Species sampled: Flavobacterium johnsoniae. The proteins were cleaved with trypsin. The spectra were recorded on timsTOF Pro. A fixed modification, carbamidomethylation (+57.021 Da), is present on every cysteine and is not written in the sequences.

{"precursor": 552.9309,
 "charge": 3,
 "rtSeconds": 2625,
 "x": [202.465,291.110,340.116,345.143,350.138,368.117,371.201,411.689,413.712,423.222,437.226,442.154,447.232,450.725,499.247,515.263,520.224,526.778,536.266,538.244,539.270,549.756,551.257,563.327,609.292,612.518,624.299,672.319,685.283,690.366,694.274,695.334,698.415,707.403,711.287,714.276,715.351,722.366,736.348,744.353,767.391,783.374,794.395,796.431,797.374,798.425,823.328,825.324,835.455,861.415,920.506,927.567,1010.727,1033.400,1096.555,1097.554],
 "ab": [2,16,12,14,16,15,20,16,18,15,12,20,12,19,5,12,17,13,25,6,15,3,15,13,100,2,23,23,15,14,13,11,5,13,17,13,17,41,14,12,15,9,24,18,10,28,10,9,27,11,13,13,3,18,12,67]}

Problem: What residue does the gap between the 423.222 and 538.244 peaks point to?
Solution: The gap is 115.022, which matches aspartate (D), residue mass 115.027.

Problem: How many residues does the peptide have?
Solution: 15 amino acid residues.

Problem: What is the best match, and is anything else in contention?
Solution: AYDSEGAQLIADFEK (very high, 99%)

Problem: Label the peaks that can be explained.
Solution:
423.222 y3 +FEK
538.244 y4 +D
609.292 y5 +A
722.366 y6 +I
835.455 y7 +L
350.138 b3 +AYD
694.274 b7
345.143 internal SEGA